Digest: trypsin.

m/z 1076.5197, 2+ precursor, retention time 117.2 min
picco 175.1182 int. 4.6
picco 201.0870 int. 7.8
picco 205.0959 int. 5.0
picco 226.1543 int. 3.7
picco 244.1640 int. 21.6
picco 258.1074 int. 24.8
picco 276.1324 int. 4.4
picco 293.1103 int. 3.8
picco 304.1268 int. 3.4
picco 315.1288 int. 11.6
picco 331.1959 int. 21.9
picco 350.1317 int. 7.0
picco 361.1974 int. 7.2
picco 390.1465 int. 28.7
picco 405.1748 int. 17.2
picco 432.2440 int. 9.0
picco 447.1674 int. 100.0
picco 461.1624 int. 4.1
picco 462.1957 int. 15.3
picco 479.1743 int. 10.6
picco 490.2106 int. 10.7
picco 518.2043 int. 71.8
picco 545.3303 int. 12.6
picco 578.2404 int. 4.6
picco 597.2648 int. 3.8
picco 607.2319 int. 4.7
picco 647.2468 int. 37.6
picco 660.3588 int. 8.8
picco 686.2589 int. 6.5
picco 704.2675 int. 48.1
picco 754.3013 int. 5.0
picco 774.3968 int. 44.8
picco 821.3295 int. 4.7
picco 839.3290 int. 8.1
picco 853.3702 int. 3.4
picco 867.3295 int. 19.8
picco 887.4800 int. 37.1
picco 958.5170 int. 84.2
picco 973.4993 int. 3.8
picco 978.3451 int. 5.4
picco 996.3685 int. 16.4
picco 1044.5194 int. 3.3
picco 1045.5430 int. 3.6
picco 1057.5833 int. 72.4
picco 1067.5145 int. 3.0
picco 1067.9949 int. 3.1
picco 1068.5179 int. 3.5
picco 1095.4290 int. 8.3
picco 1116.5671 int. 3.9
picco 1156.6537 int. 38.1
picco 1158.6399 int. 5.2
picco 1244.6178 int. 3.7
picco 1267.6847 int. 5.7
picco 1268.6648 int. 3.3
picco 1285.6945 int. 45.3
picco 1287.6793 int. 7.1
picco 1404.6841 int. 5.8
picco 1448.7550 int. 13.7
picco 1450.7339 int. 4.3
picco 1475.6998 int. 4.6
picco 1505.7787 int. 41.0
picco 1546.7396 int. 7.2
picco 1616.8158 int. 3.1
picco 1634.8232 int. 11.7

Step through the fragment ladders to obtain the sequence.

The precursor appears at m/z 1076.5197 with charge 2+; its neutral mass is 2151.025 Da.

Here is the y series, read from the C-terminus and starting from water plus a proton (19.018):
y2 244.1640: +225.1462 = a gap, perhaps K + P
y3 331.1959: +87.0319 = S
y4 432.2440: +101.0481 = T
y5 545.3303: +113.0863 = L/I
y6 660.3588: +115.0285 = D
y7 774.3968: +114.0380 = N
y8 887.4800: +113.0832 = L/I
y9 958.5170: +71.0370 = A
y10 1057.5833: +99.0663 = V
y11 1156.6537: +99.0704 = V
y12 1285.6945: +129.0408 = E
y13 1448.7550: +163.0605 = Y
y14 1505.7787: +57.0237 = G
y15 1634.8232: +129.0445 = E
Delta (MH+ - last y): 517.21 = a gap, not read here

The b ladder begins at 1.007 (a proton) and is read from the N-terminus:
b ion 390.1465: +389.1392 = a gap, not read here
b ion 447.1674: +57.0209 = G
b ion 518.2043: +71.0369 = A
b ion 647.2468: +129.0425 = E
b ion 704.2675: +57.0207 = G
b ion 867.3295: +163.0620 = Y
b ion 996.3685: +129.0390 = E

What the steps support is {389.1392}GAEGYEVVALNDLTS{225.1462}; they leave the rest open. L = Leu or Ile.

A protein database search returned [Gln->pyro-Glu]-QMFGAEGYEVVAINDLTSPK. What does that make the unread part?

- [Gln->pyro-Glu]-QMF: calculated 389.141, observed 389.1392
- PK: calculated 225.148, observed 225.1462
Its calculated mass is 2151.019 Da, and the precursor gives 2151.025.

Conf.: near certain
Explained peaks: 201.0870 internal AE | 205.0959 internal FG | 226.1543 y2-H2O | 244.1640 y2 | 258.1074 internal GAE | 276.1324 internal FGA | 293.1103 internal YE | 315.1288 internal GAEG | 331.1959 y3 | 350.1317 internal EGY | 390.1465 b3 | 405.1748 internal FGAE | 432.2440 y4 | 447.1674 b4 | 479.1743 internal EGYE | 490.2106 a5 | 518.2043 b5 | 545.3303 y5 | 647.2468 b6 | 660.3588 y6 | 686.2589 b7-H2O | 704.2675 b7 | 774.3968 y7 | 867.3295 b8 | 887.4800 y8 | 958.5170 y9 | 996.3685 b9 | 1057.5833 y10 | 1067.5145 precursor-H2O++ | 1067.9949 precursor-NH3++ | 1156.6537 y11 | 1267.6847 y12-H2O | 1268.6648 y12-NH3 | 1285.6945 y12 | 1448.7550 y13 | 1505.7787 y14 | 1616.8158 y15-H2O | 1634.8232 y15